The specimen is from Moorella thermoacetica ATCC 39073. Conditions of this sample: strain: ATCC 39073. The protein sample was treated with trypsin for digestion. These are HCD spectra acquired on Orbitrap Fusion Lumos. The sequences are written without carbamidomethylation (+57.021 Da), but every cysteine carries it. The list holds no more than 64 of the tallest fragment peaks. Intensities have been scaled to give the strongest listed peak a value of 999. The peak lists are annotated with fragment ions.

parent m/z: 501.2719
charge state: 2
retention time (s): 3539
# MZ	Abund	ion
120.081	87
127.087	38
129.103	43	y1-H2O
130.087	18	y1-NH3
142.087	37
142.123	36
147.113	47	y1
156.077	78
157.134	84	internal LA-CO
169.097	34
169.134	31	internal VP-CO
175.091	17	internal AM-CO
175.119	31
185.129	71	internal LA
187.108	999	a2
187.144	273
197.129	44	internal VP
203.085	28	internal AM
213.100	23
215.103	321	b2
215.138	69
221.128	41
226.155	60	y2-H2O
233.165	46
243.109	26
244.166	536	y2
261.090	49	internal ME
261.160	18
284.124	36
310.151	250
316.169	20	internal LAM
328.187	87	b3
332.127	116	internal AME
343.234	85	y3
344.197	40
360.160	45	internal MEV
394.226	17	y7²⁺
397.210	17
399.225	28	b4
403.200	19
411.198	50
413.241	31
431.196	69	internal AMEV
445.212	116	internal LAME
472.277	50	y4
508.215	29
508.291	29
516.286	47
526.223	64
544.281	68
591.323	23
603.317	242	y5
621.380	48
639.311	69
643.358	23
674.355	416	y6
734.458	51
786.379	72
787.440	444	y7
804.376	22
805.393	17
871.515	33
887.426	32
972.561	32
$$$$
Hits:
* DVLAMEVPK [very strong]
Formula: C44H76N10O14S
Calculated monoisotopic mass: 1000.5263 Da
Intensity explained: 68%
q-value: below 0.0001
From protein: Uncharacterized protein (Moth_0366, Q2RLI9)
Organism: Moorella thermoacetica
Order not shown by the fragments: D1-V2
Probable co-eluting peptide: TINQATHLLFVSR, charge 3, m/z 500.62; its peaks: y1 (175.119) | b2 (215.138) | y4 (508.291) | y6 (734.458) | y7 (871.515) | y8 (972.561)